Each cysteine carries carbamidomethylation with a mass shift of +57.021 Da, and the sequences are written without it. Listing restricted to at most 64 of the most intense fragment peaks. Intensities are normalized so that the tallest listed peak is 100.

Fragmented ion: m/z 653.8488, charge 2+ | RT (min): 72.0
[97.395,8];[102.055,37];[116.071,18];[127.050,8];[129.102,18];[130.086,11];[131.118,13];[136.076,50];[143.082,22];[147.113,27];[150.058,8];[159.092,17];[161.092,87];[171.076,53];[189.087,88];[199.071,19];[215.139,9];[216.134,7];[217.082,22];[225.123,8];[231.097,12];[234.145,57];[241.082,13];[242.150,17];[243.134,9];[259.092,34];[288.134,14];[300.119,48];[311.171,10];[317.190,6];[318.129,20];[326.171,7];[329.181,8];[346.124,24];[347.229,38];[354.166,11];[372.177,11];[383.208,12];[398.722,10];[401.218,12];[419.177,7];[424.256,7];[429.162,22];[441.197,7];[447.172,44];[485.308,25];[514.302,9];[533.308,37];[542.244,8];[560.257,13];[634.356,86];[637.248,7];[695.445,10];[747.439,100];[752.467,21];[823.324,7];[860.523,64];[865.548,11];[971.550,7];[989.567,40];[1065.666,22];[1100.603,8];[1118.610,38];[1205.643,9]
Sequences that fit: {"TSEEIITWLSK": "99%"}
Calculated mass: 1305.6816 Da; Intensity explained: 80%; Bond coverage: 10 of 10; Protein: Protein disulfide-isomerase (PLOB_00012322, A0ABN8QYD3)
Peak identities:
- E immonium, 102.055
- y1-H2O, 129.102
- y1-NH3, 130.086
- y1, 147.113
- W immonium, 159.092
- a2, 161.092
- b2-H2O, 171.076
- b2, 189.087
- internal SE-H2O, 199.071
- internal IT, 215.139
- y2-H2O, 216.134
- internal SE, 217.082
- internal EI-H2O, 225.123
- internal EE-CO, 231.097
- y2, 234.145
- internal EE-H2O, 241.082
- internal EI, 243.134
- internal EE, 259.092
- internal TW, 288.134
- b3-H2O, 300.119
- b3, 318.129
- internal SEE, 346.124
- y3, 347.229
- internal EEI-H2O, 354.166
- internal EEI, 372.177
- internal ITW-H2O, 383.208
- internal ITW, 401.218
- a4, 419.177
- b4-H2O, 429.162
- b4, 447.172
- internal IITW, 514.302
- y4, 533.308
- b5-H2O, 542.244
- b5, 560.257
- y5, 634.356
- y6, 747.439
- y7, 860.523
- y8-H2O, 971.550
- y8, 989.567
- y9-H2O, 1100.603
- y9, 1118.610
- y10, 1205.643

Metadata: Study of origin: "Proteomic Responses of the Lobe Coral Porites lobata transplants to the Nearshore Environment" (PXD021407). In terms of species, the sample is from Porites lobata. The sample: material: coral fragment; extract: host S9 post-mitochondrial protein fraction, tryptic digest. For digestion, trypsin was used. Spectra were recorded on Q Exactive using HCD fragmentation.